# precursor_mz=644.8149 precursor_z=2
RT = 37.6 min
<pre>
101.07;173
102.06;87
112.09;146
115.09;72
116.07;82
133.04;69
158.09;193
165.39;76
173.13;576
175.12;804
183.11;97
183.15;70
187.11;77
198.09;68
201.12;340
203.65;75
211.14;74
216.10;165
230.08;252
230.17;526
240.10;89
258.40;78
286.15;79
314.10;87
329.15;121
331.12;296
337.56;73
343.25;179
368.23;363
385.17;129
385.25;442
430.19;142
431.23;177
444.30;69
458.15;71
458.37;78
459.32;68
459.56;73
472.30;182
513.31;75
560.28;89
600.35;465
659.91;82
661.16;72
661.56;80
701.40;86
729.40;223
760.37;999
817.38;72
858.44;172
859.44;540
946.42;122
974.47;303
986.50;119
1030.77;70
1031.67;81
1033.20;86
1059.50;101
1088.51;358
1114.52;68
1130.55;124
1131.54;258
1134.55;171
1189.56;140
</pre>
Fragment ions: 101.07 Q immonium | 112.09 R-NH3 immonium | 133.04 C(cam) immonium | 158.09 y1-NH3 | 173.13 a2 | 175.12 y1 | 183.11 b2-H2O | 183.15 internal PL-CO | 198.09 internal TN-H2O | 201.12 b2 | 211.14 internal PL | 216.10 internal TN | 230.08 internal ND | 329.15 internal NDV | 331.12 internal TND | 368.23 y3-NH3 | 385.25 y3 | 430.19 b4 | 513.31 y4 | 600.35 y5 | 760.37 y6 | 859.44 y7 | 974.47 y8 | 1088.51 y9 | 1114.52 b10 | 1189.56 y10
Peptide call: VTNDVC[Carbamidomethyl]SQPLR, 90%
Modifications: carbamidomethylation on C6
Theoretical neutral mass: 1287.6241 Da
Precursor error: -6.9 ppm
Share of listed intensity explained: 62%
Cleavages seen: 9 of 10
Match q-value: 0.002
Residues the ladder does not order: P9-L10

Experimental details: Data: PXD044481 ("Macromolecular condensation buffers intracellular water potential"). Derived from Mus musculus. Conditions of this sample: material: primary lung fibroblasts; tmt channels: control, hypoosmotic, hyperosmotic, low temperature, high temperature (duplicates) mixed in one run. The protease here was trypsin. MS instrument: Q Exactive | fragmentation: HCD.